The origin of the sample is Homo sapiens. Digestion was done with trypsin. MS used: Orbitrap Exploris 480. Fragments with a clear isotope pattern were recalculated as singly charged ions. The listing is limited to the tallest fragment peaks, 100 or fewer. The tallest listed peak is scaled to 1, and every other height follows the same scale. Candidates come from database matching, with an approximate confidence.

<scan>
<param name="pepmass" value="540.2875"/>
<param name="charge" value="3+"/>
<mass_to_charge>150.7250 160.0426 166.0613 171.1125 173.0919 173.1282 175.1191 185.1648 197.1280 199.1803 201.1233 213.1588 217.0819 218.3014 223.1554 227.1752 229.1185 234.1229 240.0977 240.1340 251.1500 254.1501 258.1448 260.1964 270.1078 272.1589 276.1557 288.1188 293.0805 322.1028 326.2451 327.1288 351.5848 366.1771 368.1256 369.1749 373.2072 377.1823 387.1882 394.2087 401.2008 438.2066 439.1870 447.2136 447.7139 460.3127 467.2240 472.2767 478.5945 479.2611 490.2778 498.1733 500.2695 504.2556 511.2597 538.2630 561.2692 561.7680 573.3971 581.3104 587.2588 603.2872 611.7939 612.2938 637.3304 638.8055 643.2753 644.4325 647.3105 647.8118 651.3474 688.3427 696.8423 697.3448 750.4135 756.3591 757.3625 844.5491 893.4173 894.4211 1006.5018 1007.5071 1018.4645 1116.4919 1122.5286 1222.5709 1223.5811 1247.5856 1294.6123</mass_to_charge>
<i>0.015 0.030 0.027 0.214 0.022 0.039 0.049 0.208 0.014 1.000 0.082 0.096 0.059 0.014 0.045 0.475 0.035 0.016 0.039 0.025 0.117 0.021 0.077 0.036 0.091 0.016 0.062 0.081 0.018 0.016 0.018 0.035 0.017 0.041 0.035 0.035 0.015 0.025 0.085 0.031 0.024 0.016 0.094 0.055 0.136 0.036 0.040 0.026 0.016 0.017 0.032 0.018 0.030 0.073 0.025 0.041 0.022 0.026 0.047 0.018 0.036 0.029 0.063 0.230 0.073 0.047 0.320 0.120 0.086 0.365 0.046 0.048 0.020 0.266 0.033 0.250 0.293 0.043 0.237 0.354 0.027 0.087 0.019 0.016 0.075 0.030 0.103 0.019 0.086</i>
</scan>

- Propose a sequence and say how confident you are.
  ILVATDIHLGFM(diox)EK, fairly confident, 90%

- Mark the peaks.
  199.1803: a2+ | 227.1752: b2+ | 643.2753: y5+ | 756.3591: y6+ | 893.4173: y7+ | 439.1870: y3+ | 270.1078: internal-ATD-H2O | 647.3105: y11++ | 387.1882: internal-VATD | 288.1188: internal-ATD | 258.1448: y2-H2O+ | 611.7939: y10++ | 276.1557: y2+ | 447.2136: y7++ | 366.1771: internal-DIH | 467.2240: internal-TDIH | 368.1256: internal-GFM(diox) | 1222.5709: y10+ | 1006.5018: y8+ | 561.7680: y9++ 13C | 401.2008: internal-ATDI | 561.2692: y9++ | 254.1501: internal-VAT-H2O | 696.8423: y12++ | 326.2451: b3+ | 479.2611: internal-DIHL | 272.1589: internal-VAT | 438.2066: y7-H2O++

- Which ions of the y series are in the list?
  y2, y3, y5, y6, y7, y8, y9, y10, y11 and y12.

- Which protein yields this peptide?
  Double-strand break repair protein MRE11 (MRE11, P49959), residues 15 to 28.

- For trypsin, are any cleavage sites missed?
  Zero missed sites.